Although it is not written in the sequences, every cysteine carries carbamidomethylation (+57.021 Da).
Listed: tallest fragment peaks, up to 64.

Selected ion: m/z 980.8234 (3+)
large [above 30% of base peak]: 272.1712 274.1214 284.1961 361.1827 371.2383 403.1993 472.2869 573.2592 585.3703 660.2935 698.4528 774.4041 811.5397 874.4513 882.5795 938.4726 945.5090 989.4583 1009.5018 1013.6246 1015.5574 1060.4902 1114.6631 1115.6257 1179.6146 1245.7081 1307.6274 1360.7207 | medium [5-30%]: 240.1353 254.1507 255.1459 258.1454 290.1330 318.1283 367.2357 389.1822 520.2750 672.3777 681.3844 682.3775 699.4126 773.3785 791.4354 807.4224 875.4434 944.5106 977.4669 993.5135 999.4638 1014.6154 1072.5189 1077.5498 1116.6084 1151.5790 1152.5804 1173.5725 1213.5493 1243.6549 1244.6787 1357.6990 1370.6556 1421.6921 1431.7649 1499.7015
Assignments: y7 (791.4354), y8 (938.4726), y9 (1009.5018), y11 (1179.6146), y14 (1421.6921), b3 (258.1454), b5 (520.2750), b10 (977.4669), y7-17 (774.4041), y9-64 (945.5090), y23-18^2 (1173.5725), b3-18 (240.1353), b4-18 (403.1993), b7-18 (672.3777), b11-18 (1072.5189)
Top hit: GLSYVGLDGDIGCIVNGAGLAM(ox)ATLDMIK
Conf.: toss-up, 45%
Alternatives: GLSYVGLDGDIGCIVNGAGLAMATLDM(ox)IK, toss-up, 45%
Measured neutral mass: 2939.448 Da

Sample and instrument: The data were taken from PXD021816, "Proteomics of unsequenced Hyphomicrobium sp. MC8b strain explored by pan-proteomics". organism=Hyphomicrobium sp. MC8b. Cell pellets lysed in LDS buffer with bead beating; short SDS-PAGE, single gel band in-gel trypsin digestion; nanoLC C18 90-min gradient on Q Exactive HF, Top20 data-dependent HCD, label-free quantification. Sample details: strain: MC8b; material: cells; medium: mineral minimal medium; time: exponential phase; genome: PRJEB40967. Proteins were cut into peptides with trypsin. For these measurements the instrument was Q Exactive HF.